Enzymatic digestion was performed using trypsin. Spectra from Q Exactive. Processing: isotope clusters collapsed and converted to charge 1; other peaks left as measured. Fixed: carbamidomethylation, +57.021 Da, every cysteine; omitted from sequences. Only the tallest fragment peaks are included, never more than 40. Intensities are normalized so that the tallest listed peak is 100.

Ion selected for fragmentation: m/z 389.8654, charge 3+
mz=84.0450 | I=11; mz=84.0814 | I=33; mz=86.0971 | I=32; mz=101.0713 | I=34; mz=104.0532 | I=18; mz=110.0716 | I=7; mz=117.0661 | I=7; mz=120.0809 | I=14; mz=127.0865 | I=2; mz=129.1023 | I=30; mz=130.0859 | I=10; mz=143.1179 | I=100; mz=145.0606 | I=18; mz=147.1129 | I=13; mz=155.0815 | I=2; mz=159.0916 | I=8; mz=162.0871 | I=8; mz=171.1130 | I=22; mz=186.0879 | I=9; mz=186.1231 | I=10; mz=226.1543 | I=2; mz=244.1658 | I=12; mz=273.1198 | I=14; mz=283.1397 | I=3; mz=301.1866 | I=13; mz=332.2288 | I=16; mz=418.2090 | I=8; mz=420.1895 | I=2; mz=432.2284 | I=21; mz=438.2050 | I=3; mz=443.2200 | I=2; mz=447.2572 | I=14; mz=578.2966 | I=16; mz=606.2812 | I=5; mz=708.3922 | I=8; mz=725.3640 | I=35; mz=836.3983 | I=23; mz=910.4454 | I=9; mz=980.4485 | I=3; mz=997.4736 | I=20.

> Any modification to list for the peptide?
Modifications to report: none.

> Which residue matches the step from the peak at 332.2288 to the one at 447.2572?
The difference is 115.0284, which corresponds to aspartate (D), residue mass 115.0269.

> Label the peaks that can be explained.
84.0450 (Q-NH3 immonium); 84.0814 (K-NH3 immonium); 101.0713 (Q immonium); 104.0532 (M immonium); 117.0661 (internal-SG-CO); 120.0809 (F immonium); 129.1023 (y1-H2O); 130.0859 (y1-NH3); 143.1179 (a2); 145.0606 (internal-SG); 147.1129 (y1); 171.1130 (b2); 186.0879 (internal-GQ); 186.1231 (internal-GK); 273.1198 (internal-SGQ); 332.2288 (y3); 418.2090 (y7-H2O^2); 420.1895 (internal-SGQF); 443.2200 (b5); 447.2572 (y4); 578.2966 (y5); 725.3640 (y6); 836.3983 (y7-NH3); 910.4454 (y8); 980.4485 (y9-NH3); 997.4736 (y9)

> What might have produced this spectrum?
AVSGQFMDGKK
Probability: 99%
Alternatives: none

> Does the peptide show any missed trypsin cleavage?
Yes: after K10 (1 in all).